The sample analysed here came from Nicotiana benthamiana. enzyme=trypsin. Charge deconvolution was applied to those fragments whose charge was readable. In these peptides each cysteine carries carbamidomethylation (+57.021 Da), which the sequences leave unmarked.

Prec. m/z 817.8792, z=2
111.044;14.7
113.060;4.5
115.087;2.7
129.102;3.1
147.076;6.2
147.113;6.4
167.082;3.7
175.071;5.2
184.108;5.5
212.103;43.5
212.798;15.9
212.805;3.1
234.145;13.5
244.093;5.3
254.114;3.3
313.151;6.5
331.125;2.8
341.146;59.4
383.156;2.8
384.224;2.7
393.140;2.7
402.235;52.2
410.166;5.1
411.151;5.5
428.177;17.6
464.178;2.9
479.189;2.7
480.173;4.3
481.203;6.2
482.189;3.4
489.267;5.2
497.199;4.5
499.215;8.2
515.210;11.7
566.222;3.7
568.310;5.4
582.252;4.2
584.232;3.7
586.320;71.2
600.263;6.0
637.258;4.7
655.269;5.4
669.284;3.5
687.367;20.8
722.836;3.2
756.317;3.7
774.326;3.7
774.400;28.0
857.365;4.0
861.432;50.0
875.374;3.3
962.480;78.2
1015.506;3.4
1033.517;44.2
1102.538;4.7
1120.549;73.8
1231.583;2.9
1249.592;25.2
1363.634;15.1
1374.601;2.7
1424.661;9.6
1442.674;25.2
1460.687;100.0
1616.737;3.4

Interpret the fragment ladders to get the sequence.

Precursor m/z 817.8792 at 2+ works out to 1633.744 Da neutral mass.

Take water plus a proton (19.018) as the start and read the y series from the C-terminus:
y1 147.113: +128.095 = K
y2 234.145: +87.032 = S
y4 402.235: +168.090 = a gap that fits A + P (order open)
y5 489.267: +87.032 = S
y6 586.320: +97.053 = P
y7 687.367: +101.047 = T
y8 774.400: +87.033 = S
y9 861.432: +87.032 = S
y10 962.480: +101.048 = T
y11 1033.517: +71.037 = A
y12 1120.549: +87.032 = S
y13 1249.592: +129.043 = E
y14 1363.634: +114.042 = N
y15 1460.687: +97.053 = P
From the end of the y ladder to the whole peptide (MH+): 174.06 = perhaps S + S

Reading the b ions from the N-terminus, with a proton (1.007) as the start:
b2 175.071: +174.064 = perhaps S + S
b? 515.210: +340.139 = a gap of unknown composition
b? 774.326: +259.116 = a gap that fits C(+57.02) + V, or K + M, or M + Q (order open)

Reading, N- to C-terminus: <174.064>PNESATSSTPS<168.090>SK (unresolved stretches are given as masses).

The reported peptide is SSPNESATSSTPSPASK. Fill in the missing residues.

- SS: calculated 174.064, observed 174.064
- PA: calculated 168.090, observed 168.090
Its calculated mass is 1633.743 Da, and the precursor gives 1633.744.

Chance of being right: 0.99
Identified fragments: {"y1-H2O": 129.102, "a2": 147.076, "y1": 147.113, "b2": 175.071, "internal PN-CO": 184.108, "internal PN": 212.103, "y2": 234.145, "internal NE": 244.093, "b3-H2O": 254.114, "internal NES": 331.125, "internal PNE": 341.146, "y4-H2O": 384.224, "y4": 402.235, "internal SPNE": 428.177, "y5": 489.267, "b5-H2O": 497.199, "internal PNESA": 499.215, "b5": 515.210, "y6-H2O": 568.310, "b6-H2O": 584.232, "y6": 586.320, "internal PNESAT": 600.263, "b7-H2O": 655.269, "y7": 687.367, "b8-H2O": 756.317, "b8": 774.326, "y8": 774.400, "y9": 861.432, "y10": 962.480, "y11-H2O": 1015.506, "y11": 1033.517, "y12-H2O": 1102.538, "y12": 1120.549, "y13-H2O": 1231.583, "y13": 1249.592, "y14": 1363.634, "y15-H2O": 1442.674, "y15": 1460.687}